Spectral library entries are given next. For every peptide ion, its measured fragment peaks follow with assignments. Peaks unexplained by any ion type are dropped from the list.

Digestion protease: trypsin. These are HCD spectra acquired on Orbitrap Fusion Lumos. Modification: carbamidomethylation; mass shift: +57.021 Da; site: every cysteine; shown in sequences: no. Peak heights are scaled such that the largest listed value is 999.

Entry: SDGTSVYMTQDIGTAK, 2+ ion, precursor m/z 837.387
129.103	390	y(1)-H2O
130.087	96	y(1)-NH3
131.082	59	internal GT-CO
136.076	307	imm. Y
147.113	177	y(1)
159.077	79	internal GT
159.113	71	internal SV-CO
175.072	75	a(2)
187.108	59	internal SV
200.140	51	y(2)-H2O
201.124	101	y(2)-NH3
203.067	201	b(2)
218.150	108	y(2)
229.119	78	internal DI
244.094	58	internal QD
256.093	54	internal DGT-H2O
260.088	169	b(3)
274.104	61	internal DGT
319.199	66	y(3)
333.142	54	a(4)
343.126	186	b(4)-H2O
345.141	59	internal TQD
357.178	48	internal QDI
358.210	58	y(4)-H2O
361.137	141	b(4)
376.220	343	y(4)
430.158	218	b(5)-H2O
476.181	49	internal MTQD
489.305	250	y(5)
519.242	67	a(6)
529.227	203	b(6)-H2O
547.238	69	b(6)
604.332	178	y(6)
692.292	72	b(7)-H2O
732.390	128	y(7)
833.439	480	y(8)
946.466	67	y(9)-H2O
964.479	544	y(9)
1109.529	95	y(10)-H2O
1127.542	999	y(10)
1226.609	174	y(11)
1313.643	183	y(12)
Probability correct: 0.99

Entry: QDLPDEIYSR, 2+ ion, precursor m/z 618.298
86.097	538	imm. L/I
101.071	103	a(1)
102.055	55	imm. E
136.076	428	imm. Y
158.093	92	y(1)-NH3
175.120	188	y(1)
185.093	77	internal PD-CO
201.124	239	internal DL-CO
213.088	113	internal PD
215.140	131	internal EI-CO
216.099	75	a(2)
226.083	221	b(2)-H2O
227.067	102	b(2)-NH3
229.119	62	internal DL
243.135	52	internal EI
244.094	493	b(2)
249.161	131	internal IY-CO
262.152	73	y(2)
277.156	72	internal IY
339.168	145	b(3)-H2O
340.152	69	b(3)-NH3
342.131	110	internal PDE
357.178	325	b(3)
425.216	183	y(3)
440.216	549	y(7)++
496.758	57	y(8)++
538.300	129	y(4)
609.295	588	precursor-H2O++
667.343	193	y(5)
782.370	163	y(6)
879.422	999	y(7)
992.502	120	y(8)
Probability correct: 0.99

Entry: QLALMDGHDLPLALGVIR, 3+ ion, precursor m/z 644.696
110.072	59	imm. H
157.134	75	internal LA-CO
175.120	98	y(1)
183.150	117	internal LP-CO
185.129	36	internal LA
185.166	350	internal VI-CO
211.145	68	internal LP
213.161	121	internal VI
214.156	382	a(2)
224.140	90	b(2)-H2O
225.124	49	b(2)-NH3
242.151	174	b(2)
271.178	34	y(2)-NH3
282.183	64	internal PLA
288.204	41	y(2)
295.178	45	b(3)-H2O
296.162	60	b(3)-NH3
310.116	63	internal DGH
313.189	106	b(3)
387.273	46	y(3)
409.247	111	b(4)-NH3
419.781	266	y(8)++
423.201	38	internal GHDL
424.710	57	b(8)-H2O++
425.144	55	internal DGHD
444.295	517	y(4)
482.223	635	b(9)-H2O++
538.766	223	b(10)-H2O++
557.379	346	y(5)
587.291	43	b(11)-H2O++
587.788	57	b(11)-NH3++
602.367	56	y(11)++
628.417	512	y(6)
630.877	68	y(12)++
638.695	330	precursor-H2O+++
654.331	66	b(6)-H2O
679.353	41	b(13)-H2O++
688.390	115	y(13)++
711.353	41	b(7)-H2O
741.501	203	y(7)
753.911	266	y(14)++
810.453	190	y(15)++
838.553	999	y(8)
845.971	492	y(16)++
902.512	66	y(17)++
951.638	152	y(9)
963.437	59	b(9)-H2O
964.425	136	b(9)-NH3
1066.664	149	y(10)
1076.521	75	b(10)-H2O
1077.508	329	b(10)-NH3
1094.532	35	b(10)
1287.645	41	b(12)-NH3
1358.682	41	b(13)-NH3
Probability correct: 0.99

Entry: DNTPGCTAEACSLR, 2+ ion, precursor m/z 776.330
102.055	52	imm. E
133.043	58	imm. C(cam)
155.082	103	internal PG
158.093	57	y(1)-NH3
171.113	136	internal TP-CO
175.119	277	y(1)
181.098	47	internal TP-H2O
199.108	46	internal TP
202.083	105	a(2)
212.067	125	b(2)-H2O
213.051	88	b(2)-NH3
216.099	66	internal NT
230.078	634	b(2)
272.125	88	internal AEA
288.204	43	y(2)
303.131	62	a(3)
313.115	97	b(3)-H2O
315.113	207	internal PGC
331.126	194	b(3)
375.236	110	y(3)
416.161	72	internal TPGC
535.267	135	y(4)
602.268	74	y(11)-H2O++
606.304	336	y(5)
611.273	999	y(11)++
652.791	198	y(12)-H2O++
661.797	180	y(12)++
735.347	285	y(6)
806.385	417	y(7)
907.432	500	y(8)
1067.463	211	y(9)
1124.485	352	y(10)
1221.538	737	y(11)
Probability correct: 0.99